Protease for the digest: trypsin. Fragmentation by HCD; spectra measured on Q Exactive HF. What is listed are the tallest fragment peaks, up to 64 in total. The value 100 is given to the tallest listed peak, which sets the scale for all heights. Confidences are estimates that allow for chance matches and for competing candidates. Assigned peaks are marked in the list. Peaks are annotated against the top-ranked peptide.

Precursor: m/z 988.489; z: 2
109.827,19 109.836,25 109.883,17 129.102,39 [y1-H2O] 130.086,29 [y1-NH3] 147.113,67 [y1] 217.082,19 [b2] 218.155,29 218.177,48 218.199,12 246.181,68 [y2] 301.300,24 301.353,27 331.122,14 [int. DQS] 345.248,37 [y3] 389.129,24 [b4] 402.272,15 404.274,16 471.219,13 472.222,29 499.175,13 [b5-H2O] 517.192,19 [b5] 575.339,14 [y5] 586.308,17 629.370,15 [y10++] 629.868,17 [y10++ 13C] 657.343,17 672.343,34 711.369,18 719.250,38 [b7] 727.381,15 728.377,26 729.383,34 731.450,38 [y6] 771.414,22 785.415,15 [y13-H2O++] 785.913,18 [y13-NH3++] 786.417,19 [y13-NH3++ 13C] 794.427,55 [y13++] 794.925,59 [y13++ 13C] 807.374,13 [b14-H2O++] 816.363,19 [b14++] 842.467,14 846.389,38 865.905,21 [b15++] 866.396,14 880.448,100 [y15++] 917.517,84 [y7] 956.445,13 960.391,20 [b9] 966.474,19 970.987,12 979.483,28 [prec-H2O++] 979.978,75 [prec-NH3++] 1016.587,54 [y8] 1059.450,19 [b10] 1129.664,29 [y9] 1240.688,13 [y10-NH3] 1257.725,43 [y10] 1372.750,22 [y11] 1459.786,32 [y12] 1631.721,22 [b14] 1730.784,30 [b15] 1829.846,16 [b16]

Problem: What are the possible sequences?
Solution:
- TN[+0.9840]GDQSDQLVWRTEVVK, confident, 98%